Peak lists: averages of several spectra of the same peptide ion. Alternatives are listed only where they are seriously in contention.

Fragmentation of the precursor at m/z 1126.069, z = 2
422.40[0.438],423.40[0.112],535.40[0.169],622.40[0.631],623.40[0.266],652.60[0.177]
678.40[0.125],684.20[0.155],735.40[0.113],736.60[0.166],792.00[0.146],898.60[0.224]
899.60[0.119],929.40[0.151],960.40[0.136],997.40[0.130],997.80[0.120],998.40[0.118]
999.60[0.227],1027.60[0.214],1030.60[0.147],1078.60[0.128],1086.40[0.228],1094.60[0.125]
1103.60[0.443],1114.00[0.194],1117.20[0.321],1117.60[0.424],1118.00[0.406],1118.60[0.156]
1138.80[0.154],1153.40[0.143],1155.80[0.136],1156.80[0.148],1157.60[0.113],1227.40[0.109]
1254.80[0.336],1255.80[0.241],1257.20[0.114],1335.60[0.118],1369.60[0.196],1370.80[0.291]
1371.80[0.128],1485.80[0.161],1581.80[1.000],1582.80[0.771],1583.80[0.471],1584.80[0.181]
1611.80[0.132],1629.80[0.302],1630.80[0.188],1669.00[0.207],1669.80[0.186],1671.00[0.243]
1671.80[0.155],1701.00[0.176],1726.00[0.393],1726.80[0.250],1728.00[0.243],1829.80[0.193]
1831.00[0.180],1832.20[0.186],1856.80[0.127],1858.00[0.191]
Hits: {"VPVVMGSPDDVQEYISIFQK": "confident"}
Calculated mass: 2250.1242 Da | Explained intensity: 57% | Cleavages seen: 13 of 19 | Order taken from the database: V1-V4, P8-D9, F18-K20
Explained peaks:
422.40 → y3
535.40 → y4
622.40 → y5
735.40 → y6
898.60 → y7
1027.60 → y8
1155.80 → y9
1254.80 → y10
1369.60 → y11
1581.80 → y13
1669.00 → y14
1726.00 → y15
1856.80 → y16
997.40 → b10
1629.80 → b15
1829.80 → b17
652.60 → b7-18
1078.60 → b11-18
1335.60 → b13-18
1611.80 → b15-18
1117.20 → prec-18^2+
1118.00 → prec-17^2+
423.40 → y3 isotope
623.40 → y5 isotope
899.60 → y7 isotope
1255.80 → y10 isotope
1582.80 → y13 isotope
1630.80 → b15 isotope
1669.80 → y14 isotope
1726.80 → y15 isotope
1831.00 → b17 isotope

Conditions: Taxon: Danio rerio. For these spectra the fragmentation method was CID. Fragment m/z values are accurate only to about 0.5.